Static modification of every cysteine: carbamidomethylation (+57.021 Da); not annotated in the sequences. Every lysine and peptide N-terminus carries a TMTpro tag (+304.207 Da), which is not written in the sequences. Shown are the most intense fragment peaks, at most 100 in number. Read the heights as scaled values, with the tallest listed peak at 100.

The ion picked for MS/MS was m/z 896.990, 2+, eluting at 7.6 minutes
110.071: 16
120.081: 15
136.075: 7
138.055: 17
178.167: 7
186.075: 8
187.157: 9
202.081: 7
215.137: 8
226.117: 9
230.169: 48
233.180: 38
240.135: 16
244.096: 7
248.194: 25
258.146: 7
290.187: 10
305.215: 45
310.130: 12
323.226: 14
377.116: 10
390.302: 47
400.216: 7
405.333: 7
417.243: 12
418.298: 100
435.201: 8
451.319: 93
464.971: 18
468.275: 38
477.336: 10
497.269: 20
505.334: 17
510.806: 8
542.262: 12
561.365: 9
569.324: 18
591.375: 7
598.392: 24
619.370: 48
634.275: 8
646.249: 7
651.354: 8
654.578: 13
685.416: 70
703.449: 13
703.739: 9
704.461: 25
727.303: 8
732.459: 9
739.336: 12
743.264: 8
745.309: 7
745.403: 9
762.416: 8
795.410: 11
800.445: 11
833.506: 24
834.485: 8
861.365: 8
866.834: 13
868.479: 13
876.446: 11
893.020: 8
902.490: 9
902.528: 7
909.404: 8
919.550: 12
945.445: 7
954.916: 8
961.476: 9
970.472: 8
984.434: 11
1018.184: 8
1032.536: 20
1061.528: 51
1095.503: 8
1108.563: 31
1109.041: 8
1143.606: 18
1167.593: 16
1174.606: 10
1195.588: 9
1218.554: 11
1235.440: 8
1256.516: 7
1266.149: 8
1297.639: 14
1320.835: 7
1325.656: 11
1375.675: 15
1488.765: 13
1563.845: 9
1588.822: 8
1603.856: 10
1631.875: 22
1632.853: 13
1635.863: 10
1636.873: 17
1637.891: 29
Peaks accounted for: y1 at 451.319, y2 at 598.392, y3 at 685.416, y4 at 800.445, y6 at 1061.528, y7 at 1174.606, y9 at 1375.675, b1 at 418.298, b2 at 505.334, b3 at 619.370, b4 at 732.459, b5 at 833.506, b7 at 1108.563, b8 at 1195.588, b9-NH3 at 1325.656, a1 at 390.302, a2 at 477.336, a3 at 591.375, a4 at 704.461, a8 at 1167.593, immonium F at 120.081, cleaved tag at 305.215
Assignment: ISNITCDSFK
Chance of being right: 0.99
Cleavages seen: 9 of 9; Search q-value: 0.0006; Protein: Phytanoyl-CoA hydroxylase-interacting protein-like (PHYHIPL, Q96FC7); Position in protein: 58-67

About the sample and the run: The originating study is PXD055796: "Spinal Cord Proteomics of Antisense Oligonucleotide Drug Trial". The analysed material came from Homo sapiens. The sample: run type: fraction series; material: spinal cord tissue; extract: high-pH reversed-phase peptide fraction; fraction: 06. Protease used: trypsin. Spectra were acquired by HCD fragmentation; the instrument was Orbitrap Astral.